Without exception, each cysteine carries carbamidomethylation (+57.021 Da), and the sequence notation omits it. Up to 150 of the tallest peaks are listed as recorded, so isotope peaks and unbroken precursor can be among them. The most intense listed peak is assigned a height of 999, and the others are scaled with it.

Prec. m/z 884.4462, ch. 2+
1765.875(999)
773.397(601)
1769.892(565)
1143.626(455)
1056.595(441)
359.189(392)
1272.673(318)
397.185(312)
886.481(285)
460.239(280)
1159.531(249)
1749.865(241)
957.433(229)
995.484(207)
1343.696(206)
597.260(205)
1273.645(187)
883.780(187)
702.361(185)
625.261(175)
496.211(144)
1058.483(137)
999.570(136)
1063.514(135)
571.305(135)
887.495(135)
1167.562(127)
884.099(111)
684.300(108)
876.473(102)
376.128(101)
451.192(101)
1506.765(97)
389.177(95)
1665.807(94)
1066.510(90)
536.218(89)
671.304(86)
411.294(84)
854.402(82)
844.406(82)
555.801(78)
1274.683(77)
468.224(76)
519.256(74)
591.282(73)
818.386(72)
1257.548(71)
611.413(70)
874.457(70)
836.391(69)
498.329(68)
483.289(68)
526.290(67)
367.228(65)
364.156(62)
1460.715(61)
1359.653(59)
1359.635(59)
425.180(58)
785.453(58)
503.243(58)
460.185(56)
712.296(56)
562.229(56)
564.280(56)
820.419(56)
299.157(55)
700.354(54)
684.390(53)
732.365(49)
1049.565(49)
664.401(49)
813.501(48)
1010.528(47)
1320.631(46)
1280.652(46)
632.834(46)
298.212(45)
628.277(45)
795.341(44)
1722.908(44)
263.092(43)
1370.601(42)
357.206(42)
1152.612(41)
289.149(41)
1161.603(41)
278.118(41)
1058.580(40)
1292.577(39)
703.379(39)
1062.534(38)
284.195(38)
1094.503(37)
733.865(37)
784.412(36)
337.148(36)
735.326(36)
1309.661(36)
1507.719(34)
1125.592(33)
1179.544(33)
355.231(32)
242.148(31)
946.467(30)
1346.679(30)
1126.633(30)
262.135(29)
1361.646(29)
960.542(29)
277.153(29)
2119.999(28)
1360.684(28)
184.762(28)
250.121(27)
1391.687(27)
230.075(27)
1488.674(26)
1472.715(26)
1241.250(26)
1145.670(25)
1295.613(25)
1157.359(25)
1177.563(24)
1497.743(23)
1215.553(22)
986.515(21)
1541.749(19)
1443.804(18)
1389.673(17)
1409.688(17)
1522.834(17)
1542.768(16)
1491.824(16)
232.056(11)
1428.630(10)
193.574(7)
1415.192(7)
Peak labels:
262.135  y2 +DK
359.189  y3 +P
460.239  y4 +T
702.361  y6 +EI
773.397  y7 +A
886.481  y8 +L
999.570  y9 +L
1056.595  y10 +G
1143.626  y11 +S
1272.673  y12 +Q[Deamidated]
1343.696  y13 +A
425.180  b4
496.211  b5 +A
625.261  b6 +Q[Deamidated]
712.296  b7 +S
995.484  b10 +GLL
1066.510  b11 +A
1409.688  b14 +EIT
1506.765  b15 +P
1125.592  y11-H2O
1177.563  b12-H2O
1391.687  b14-H2O
397.185  a4
468.224  a5
684.300  a7
284.195  int(GLL)
298.212  int(LLA)
355.231  int(GLLA)
Assignment: FGGYAQ[Deamidated]SGLLAEITPDK - secure, 99%
Mods: deamidation on Q6
Formula: C80H122N18O27
Precursor error: +2.9 ppm
Explained intensity: 37%
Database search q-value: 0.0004
Taxon: Escherichia coli
Precursor neutral mass: 1766.878 Da

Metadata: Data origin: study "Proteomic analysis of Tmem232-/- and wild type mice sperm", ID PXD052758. The sample was taken from Mus musculus. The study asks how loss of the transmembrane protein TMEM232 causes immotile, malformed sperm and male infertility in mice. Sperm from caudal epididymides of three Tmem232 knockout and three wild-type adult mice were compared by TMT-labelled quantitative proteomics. Sample details: material: sperm from caudal epididymis; time: 8 weeks old; multiplexed genotypes: Tmem232 knockout and wild type. Peptides were generated by digestion with trypsin. The instrument in this experiment was timsTOF Pro. Peaks come from MaxQuant's processed lists, in which most multiply charged fragments are given as 1+.